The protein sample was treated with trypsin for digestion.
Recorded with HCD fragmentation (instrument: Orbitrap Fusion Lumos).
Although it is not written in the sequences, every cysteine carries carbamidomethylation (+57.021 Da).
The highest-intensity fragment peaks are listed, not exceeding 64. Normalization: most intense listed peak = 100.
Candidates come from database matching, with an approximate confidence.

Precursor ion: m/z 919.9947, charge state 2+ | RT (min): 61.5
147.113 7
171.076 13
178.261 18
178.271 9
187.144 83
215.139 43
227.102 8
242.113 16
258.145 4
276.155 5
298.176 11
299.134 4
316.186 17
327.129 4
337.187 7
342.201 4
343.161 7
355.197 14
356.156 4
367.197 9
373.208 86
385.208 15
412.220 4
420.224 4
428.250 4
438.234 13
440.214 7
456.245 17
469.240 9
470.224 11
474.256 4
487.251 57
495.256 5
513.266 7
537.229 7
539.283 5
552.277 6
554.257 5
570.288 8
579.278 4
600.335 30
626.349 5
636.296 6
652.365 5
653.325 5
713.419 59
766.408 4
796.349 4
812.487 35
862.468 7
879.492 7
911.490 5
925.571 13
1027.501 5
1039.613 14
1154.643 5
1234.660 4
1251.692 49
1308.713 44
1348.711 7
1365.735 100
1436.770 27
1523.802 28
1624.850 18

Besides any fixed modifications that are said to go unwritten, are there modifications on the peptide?
No modifications to list.

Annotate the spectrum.
147.113 is y1, 276.155 is y2, 373.208 is y3, 487.251 is y4, 600.335 is y5, 713.419 is y6, 812.487 is y7, 925.571 is y8, 1039.613 is y9, 1154.643 is y10, 1251.692 is y11, 626.349 is y11++, 1308.713 is y12, 1365.735 is y13, 1436.770 is y14, 1523.802 is y15, 1624.850 is y16, 215.139 is b2, 316.186 is b3, 474.256 is b5, 1027.501 is b11, 258.145 is y2-H2O, 355.197 is y3-H2O, 469.240 is y4-H2O, 470.224 is y4-NH3, 1234.660 is y11-NH3, 1348.711 is y13-NH3, 298.176 is b3-H2O, 385.208 is b4-H2O, 456.245 is b5-H2O, 513.266 is b6-H2O, 570.288 is b7-H2O, 187.144 is a2, 911.490 is parent-NH3++, 227.102 is internal PE, 327.129 is internal PDN, 343.161 is internal DNL, 440.214 is internal PDNL, 539.283 is internal PDNLV, 652.365 is internal PDNLVL

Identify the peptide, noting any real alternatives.
TLTSAGGPDNLVLLNPEK
Assignment confidence: secure
Could also be: -

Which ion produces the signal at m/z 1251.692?
Peak at m/z 1251.692, assigned y11: the last 11 residues (PDNLVLLNPEK), charge 1+.

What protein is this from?
Alpha-adducin (ADD1, A0A096NZ36, Papio anubis), residues 331 to 348.